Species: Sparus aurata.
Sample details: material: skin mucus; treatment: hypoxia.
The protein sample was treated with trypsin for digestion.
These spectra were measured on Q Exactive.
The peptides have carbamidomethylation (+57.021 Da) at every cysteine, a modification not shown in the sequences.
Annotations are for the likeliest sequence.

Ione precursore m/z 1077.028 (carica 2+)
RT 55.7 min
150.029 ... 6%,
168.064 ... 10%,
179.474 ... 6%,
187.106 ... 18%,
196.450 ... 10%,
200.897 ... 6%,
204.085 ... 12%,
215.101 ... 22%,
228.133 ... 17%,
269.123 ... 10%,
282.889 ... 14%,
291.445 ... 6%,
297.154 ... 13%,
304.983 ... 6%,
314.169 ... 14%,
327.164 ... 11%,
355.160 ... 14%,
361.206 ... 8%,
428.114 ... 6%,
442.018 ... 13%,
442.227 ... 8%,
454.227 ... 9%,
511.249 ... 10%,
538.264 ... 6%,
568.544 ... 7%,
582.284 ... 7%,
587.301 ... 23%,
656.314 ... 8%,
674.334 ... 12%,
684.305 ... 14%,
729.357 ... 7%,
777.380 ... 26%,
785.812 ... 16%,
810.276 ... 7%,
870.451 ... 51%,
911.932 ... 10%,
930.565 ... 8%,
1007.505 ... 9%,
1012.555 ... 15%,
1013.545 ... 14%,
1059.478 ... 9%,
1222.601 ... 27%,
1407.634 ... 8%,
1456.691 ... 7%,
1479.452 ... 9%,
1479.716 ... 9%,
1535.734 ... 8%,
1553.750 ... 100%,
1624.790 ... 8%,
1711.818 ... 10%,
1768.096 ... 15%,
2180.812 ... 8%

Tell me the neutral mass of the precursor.
2152.041 Da [(m/z − 1.00728) × 2].

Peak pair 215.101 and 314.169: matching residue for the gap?
The interval measures 99.068 and matches valine (V), residue mass 99.068.

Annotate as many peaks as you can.
a2	187.11
b2	215.10
int. VQ	228.13
b3	314.17
int. SAPA	327.16
y3	361.21
b4	442.23
b5-H2O	511.25
b6-H2O	582.28
y5	587.30
y6	674.33
y15++	777.38
y8	870.45
y18-NH3++	911.93
y9	1007.51
y12	1222.60
y14	1456.69
b15	1479.72
y15-H2O	1535.73
y15	1553.75
y16	1624.79
y17	1711.82

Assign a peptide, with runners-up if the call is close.
DVVQSAPAYGSAHPVSPEVDK, probability 0.99